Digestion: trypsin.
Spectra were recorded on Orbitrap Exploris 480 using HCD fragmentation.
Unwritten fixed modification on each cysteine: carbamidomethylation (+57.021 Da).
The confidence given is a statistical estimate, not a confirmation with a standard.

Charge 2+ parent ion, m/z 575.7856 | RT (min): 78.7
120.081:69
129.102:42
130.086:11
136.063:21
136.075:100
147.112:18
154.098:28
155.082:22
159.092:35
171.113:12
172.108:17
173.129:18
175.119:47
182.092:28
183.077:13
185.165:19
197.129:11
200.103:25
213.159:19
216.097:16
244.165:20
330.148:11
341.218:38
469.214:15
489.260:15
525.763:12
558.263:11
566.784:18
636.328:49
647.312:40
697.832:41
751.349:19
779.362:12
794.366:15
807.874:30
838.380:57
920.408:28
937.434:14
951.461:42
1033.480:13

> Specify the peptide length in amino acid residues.
Residues: 9.

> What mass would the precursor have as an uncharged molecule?
That works out to 1149.557 Da: (m/z − 1.00728) × 2.

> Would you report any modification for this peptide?
Nope.

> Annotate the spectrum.
ion	m/z
y1 +R	175.119
y3 +WQ	489.260
y4 +F	636.328
y5 +D	751.349
y6 +S	838.380
y7 +L	951.461
b2 +QA	200.103
b2-H2O	182.092
b2-NH3	183.077
a2	172.108
parent-H2O²⁺	566.784
immonium F	120.081
immonium W	159.092

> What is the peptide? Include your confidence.
#1 QALSDFWQR | 99%

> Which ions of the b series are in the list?
b2.